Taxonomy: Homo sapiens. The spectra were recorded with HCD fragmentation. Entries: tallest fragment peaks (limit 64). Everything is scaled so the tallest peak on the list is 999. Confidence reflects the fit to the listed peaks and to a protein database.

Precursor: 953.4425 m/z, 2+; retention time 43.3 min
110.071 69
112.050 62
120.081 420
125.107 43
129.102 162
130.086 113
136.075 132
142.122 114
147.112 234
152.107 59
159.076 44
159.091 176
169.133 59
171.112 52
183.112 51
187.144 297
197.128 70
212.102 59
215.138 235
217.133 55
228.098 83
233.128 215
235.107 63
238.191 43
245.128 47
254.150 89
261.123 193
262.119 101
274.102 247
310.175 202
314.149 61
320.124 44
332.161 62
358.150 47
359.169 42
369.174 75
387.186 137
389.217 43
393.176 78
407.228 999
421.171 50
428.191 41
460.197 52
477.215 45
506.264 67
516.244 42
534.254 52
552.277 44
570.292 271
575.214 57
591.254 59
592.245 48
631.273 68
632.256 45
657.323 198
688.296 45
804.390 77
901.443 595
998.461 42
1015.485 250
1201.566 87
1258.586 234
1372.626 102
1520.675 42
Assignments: 147.112: y(1) | 310.175: y(2) | 407.228: y(3) | 570.292: y(4) | 657.323: y(5) | 804.390: y(6) | 901.443: y(7) | 1015.485: y(8) | 1201.566: y(9) | 1258.586: y(10) | 1372.626: y(11) | 215.138: b(2) | 387.186: b(4) | 534.254: b(5) | 129.102: y(1)-H2O | 130.086: y(1)-NH3 | 389.217: y(3)-H2O | 552.277: y(4)-H2O | 998.461: y(8)-NH3 | 197.128: b(2)-H2O | 254.150: b(3)-H2O | 369.174: b(4)-H2O | 516.244: b(5)-H2O | 631.273: b(6)-NH3 | 688.296: b(7)-NH3 | 187.144: a(2) | 159.076: int. TG | 212.102: int. NP | 217.133: int. PF-CO | 233.128: int. YP-CO | 235.107: int. FS | 245.128: int. PF | 261.123: int. YP | 262.119: int. FN | 274.102: int. TGD | 314.149: int. PFS-H2O | 320.124: int. GDF | 332.161: int. PFS | 358.150: int. NGW | 359.169: int. NPF | 421.171: int. TGDF | 120.081: imm. F | 136.075: imm. Y | 159.091: imm. W
Call: LTGDFNGWNPFSYPYK, 0.99
Theoretical neutral mass: 1904.8733 Da